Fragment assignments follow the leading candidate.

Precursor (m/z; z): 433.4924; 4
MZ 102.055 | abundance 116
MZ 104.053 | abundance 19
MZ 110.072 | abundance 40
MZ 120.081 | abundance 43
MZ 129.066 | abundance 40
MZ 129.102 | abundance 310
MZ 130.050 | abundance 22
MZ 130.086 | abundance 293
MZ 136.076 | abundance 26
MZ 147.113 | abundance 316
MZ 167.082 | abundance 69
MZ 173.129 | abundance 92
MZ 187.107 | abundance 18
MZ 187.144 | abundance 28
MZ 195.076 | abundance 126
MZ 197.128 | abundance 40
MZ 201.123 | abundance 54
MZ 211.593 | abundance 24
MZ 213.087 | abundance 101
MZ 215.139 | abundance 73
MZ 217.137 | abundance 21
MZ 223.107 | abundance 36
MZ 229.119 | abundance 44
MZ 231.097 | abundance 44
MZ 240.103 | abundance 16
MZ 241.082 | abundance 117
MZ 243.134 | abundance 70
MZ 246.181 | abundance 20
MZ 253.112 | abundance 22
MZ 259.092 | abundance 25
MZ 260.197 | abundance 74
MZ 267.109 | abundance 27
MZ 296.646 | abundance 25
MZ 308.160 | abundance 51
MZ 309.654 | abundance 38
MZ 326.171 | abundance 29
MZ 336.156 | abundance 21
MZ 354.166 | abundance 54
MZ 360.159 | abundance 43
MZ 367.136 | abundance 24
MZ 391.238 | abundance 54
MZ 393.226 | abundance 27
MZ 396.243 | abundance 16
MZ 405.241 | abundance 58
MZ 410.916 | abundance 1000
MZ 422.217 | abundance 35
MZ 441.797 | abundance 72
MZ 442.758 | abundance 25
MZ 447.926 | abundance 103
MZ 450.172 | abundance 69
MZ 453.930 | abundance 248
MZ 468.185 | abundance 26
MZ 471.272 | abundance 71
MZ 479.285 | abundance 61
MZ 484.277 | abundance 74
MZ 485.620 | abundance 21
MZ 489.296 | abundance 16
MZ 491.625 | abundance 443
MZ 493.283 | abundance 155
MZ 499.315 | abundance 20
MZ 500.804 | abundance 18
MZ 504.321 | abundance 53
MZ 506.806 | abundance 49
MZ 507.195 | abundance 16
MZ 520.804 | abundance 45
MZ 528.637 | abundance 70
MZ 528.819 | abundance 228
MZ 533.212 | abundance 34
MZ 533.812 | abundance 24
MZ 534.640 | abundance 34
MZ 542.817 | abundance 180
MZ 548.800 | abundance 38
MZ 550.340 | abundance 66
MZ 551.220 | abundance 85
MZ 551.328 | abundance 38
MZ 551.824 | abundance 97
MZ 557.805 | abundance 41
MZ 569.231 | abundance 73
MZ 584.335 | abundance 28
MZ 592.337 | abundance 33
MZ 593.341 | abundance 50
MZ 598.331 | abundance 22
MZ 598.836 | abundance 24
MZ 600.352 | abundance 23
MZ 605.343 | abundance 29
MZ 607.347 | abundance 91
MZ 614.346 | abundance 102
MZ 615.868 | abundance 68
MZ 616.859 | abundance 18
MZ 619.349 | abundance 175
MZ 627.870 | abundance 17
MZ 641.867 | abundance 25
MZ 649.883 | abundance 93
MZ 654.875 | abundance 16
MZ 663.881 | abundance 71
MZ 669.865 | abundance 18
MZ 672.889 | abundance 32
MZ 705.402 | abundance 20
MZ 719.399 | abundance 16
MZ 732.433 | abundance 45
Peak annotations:
a1	102.055
imm F	120.081
y1-H2O	129.102
y1-NH3	130.086
y1	147.113
int(VT-CO)	173.129
int(VT)	201.123
y4-NH3(2+)	215.139
int(EV)	229.119
a2	231.097
b2-H2O	241.082
int(EL)	243.134
y2	246.181
b2	259.092
b3-H2O	354.166
y10(3+)	410.916
y11(3+)	453.930
y8(2+)	489.296
y12(3+)	491.625
y13(3+)	534.640
y10(2+)	615.868
Ranking:
1) EELEPRVFREVTVK - 99%
Protein: Prolyl endopeptidase (PREP, P48147)
Residues: 415-428
Species: Homo sapiens
Neutral mass: 1729.940 Da
Order not shown by the fragments: P5-R6, V7-T12

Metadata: The sample was taken from Homo sapiens. The sample: material: colorectal tissue, microdissected cells (FFPE); clinical group: adenoma. Digest: trypsin. Fragmentation mode: HCD.